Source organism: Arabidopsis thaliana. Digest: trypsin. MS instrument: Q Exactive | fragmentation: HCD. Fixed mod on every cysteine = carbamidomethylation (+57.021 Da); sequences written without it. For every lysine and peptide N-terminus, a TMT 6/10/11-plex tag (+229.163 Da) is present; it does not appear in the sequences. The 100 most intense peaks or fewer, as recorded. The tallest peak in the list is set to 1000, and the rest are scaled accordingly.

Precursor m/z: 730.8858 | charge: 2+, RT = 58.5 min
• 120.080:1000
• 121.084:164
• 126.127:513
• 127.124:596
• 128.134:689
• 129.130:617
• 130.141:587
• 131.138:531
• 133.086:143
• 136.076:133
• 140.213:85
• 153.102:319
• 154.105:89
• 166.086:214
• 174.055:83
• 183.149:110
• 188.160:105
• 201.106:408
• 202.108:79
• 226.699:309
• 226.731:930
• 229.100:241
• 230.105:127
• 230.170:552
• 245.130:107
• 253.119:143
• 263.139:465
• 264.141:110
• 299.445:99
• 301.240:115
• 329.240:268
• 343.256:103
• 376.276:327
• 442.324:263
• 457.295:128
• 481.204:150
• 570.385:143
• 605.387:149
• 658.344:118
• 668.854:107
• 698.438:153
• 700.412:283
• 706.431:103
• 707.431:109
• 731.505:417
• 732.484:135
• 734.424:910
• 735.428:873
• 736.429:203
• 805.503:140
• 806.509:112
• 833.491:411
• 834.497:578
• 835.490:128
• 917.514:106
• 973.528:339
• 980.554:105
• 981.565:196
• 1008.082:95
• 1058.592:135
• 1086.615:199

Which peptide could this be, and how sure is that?
#1 VLYEVFPMSF (confidence 99%)

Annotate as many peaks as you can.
{"120.080": "immonium F", "121.084": "immonium F M+1", "126.127": "tag reporter", "127.124": "tag reporter", "128.134": "tag reporter", "129.130": "tag reporter", "130.141": "tag reporter", "131.138": "tag reporter", "136.076": "immonium Y", "166.086": "y1", "230.170": "whole tag", "253.119": "y2", "301.240": "a1", "329.240": "b1", "442.324": "b2", "481.204": "y4", "605.387": "b3", "706.431": "a4", "734.424": "b4", "735.428": "b4 M+1", "736.429": "b4 M+2", "805.503": "a5", "806.509": "a5 M+1", "833.491": "b5", "980.554": "b6"}

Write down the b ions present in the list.
b1, b2, b3, b4, b5 and b6.

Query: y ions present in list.
y1, y2 and y4.